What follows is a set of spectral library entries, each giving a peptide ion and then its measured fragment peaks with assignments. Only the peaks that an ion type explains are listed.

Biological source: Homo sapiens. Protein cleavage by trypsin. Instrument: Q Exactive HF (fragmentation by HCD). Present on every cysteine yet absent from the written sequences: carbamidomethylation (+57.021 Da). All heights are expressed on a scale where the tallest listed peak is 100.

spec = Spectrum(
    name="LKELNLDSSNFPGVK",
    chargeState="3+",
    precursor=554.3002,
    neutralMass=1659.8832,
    peak_mz=np.array([120.081, 129.102, 147.113, 400.255, 547.324, 598.354, 661.375, 748.399, 835.438, 950.475]),
    int=np.array([38, 100, 10, 35, 14, 10, 14, 15, 13, 15]),
    assignment=["immonium F", "y1-H2O", "y1", "y4", "y5", "b5", "y6", "y7", "y8", "y9"]
)
Match confidence: almost certain, 99%

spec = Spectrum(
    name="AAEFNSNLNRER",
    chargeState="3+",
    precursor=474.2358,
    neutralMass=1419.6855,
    peak_mz=np.array([102.056, 115.087, 120.081, 143.082, 173.093, 175.119, 201.087, 262.118, 272.124, 304.160, 344.196, 401.220, 444.738, 493.242, 501.758, 557.279, 566.780, 575.292, 630.807, 639.813, 675.331, 871.436]),
    int=np.array([12, 60, 13, 35, 9, 24, 6, 3, 4, 3, 2, 4, 11, 8, 31, 5, 4, 74, 20, 100, 32, 3]),
    assignment=["immonium E", "a2", "immonium F", "b2", "int AE-CO", "y1", "int AE", "int FN", "b3", "y2", "y5++", "y6++", "y7++", "y8-NH3++", "y8++", "y4-NH3", "y9-NH3++", "y9++", "y10-H2O++", "y10++", "y11++", "y7-NH3"]
)
Match confidence: almost certain, 99%

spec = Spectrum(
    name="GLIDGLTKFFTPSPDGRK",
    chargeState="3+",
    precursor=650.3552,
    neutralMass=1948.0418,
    peak_mz=np.array([143.118, 157.097, 171.113, 185.091, 201.122, 229.118, 230.149, 284.196, 286.141, 286.660, 330.178, 360.235, 378.703, 387.186, 429.226, 456.243, 475.258, 524.286, 572.313, 640.343, 659.346, 670.372, 690.868, 691.367, 738.393, 756.398, 766.910, 767.417, 775.922, 798.474, 824.428, 833.433, 857.446, 880.969, 889.976, 945.546, 1004.512, 1092.600, 1151.580, 1193.645, 1279.684]),
    int=np.array([53, 13, 19, 12, 5, 8, 13, 6, 10, 16, 5, 27, 26, 7, 7, 4, 5, 8, 42, 6, 20, 4, 8, 9, 7, 100, 6, 7, 18, 4, 10, 38, 23, 6, 18, 13, 21, 7, 18, 6, 5]),
    assignment=["a2", "int PS-CO", "b2", "int PS", "int ID-CO", "int ID", "int TK", "b3", "int IDG", "y5++", "y6++", "y3", "y7++", "int DGLT", "y8++", "b5", "y4", "int TKFF", "y5", "y11++", "y6", "b7", "y12++", "y12++ isotope", "y7-H2O", "y7", "y14-H2O++", "y14-NH3++", "y14++", "b8", "y15-H2O++", "y15++", "y8", "y16-H2O++", "y16++", "b9", "y9", "b10", "y10", "b11", "y11"]
)
Match confidence: almost certain, 99%

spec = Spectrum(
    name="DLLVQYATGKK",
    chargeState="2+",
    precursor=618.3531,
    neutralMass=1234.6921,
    peak_mz=np.array([86.097, 101.071, 129.102, 147.113, 201.124, 229.119, 342.202, 504.308, 667.373, 778.403, 795.441, 894.509, 1007.585]),
    int=np.array([96, 20, 97, 16, 100, 96, 52, 18, 48, 26, 72, 72, 28]),
    assignment=["immonium L/I", "immonium Q", "y1-H2O", "y1", "a2", "b2", "b3", "y5", "y6", "y7-NH3", "y7", "y8", "y9"]
)
Match confidence: almost certain, 99%

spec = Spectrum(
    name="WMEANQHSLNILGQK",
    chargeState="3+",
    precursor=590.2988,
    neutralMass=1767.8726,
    peak_mz=np.array([129.102, 130.087, 147.113, 159.092, 258.144, 261.091, 275.171, 290.133, 318.124, 332.193, 445.279, 505.292, 558.365, 560.814, 584.625, 597.757, 653.361, 661.860, 672.405, 717.379, 717.882, 726.383, 783.393, 785.487, 791.907, 872.522, 992.545, 1009.591]),
    int=np.array([30, 14, 22, 100, 7, 6, 7, 32, 8, 44, 23, 12, 8, 11, 11, 6, 7, 14, 11, 16, 32, 38, 11, 18, 44, 34, 7, 24]),
    assignment=["y1-H2O", "y1-NH3", "y1", "immonium W", "y2-NH3", "int ME", "y2", "a2", "b2", "y3", "y4", "y9++", "y5", "y10-NH3++", "precursor-NH3+++", "b10-NH3++", "y12-NH3++", "y12++", "y6", "y13-H2O++", "y13-NH3++", "y13++", "y14-NH3++", "y7", "y14++", "y8", "y9-NH3", "y9"]
)
Match confidence: almost certain, 99%